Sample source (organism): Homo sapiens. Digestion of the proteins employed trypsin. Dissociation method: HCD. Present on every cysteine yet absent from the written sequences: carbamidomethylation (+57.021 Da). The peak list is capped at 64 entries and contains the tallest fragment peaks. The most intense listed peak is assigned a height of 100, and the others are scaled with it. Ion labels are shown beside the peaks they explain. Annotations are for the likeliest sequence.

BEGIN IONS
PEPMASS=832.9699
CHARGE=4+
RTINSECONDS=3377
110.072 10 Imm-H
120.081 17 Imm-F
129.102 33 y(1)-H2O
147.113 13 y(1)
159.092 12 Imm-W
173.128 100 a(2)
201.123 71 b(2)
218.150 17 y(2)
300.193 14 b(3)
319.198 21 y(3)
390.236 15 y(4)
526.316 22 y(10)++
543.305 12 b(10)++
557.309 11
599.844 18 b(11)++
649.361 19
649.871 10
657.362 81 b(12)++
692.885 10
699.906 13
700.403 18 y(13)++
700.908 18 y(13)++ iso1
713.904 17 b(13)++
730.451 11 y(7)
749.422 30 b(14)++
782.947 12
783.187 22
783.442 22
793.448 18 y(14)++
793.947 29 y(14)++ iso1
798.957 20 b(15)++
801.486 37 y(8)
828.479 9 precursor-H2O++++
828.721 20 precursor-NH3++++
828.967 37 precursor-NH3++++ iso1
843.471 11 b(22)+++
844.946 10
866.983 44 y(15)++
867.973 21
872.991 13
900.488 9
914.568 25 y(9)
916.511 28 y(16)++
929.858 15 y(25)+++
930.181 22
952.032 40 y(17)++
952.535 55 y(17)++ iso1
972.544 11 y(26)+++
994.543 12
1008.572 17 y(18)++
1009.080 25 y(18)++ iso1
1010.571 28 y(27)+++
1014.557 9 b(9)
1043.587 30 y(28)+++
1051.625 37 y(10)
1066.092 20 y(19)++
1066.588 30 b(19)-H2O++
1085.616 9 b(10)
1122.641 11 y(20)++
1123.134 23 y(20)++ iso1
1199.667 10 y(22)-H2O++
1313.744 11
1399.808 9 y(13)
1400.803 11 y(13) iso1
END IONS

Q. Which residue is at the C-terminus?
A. The residue is lysine (K).

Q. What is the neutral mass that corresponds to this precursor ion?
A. 3327.850 Da, where the mass equals 4 times (m/z − 1.00728).

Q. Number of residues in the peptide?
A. Peptide length = 30 residues.

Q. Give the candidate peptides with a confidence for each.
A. SIVNKSRQTALDIAVFWGYKHIANLLATAK, probability 99%

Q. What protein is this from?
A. NAD-capped RNA hydrolase NUDT12 (NUDT12, Q9BQG2), residues 73 to 102.

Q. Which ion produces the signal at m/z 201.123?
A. It is b(2) at m/z 201.123: the first 2 residues (SI), charge 1+.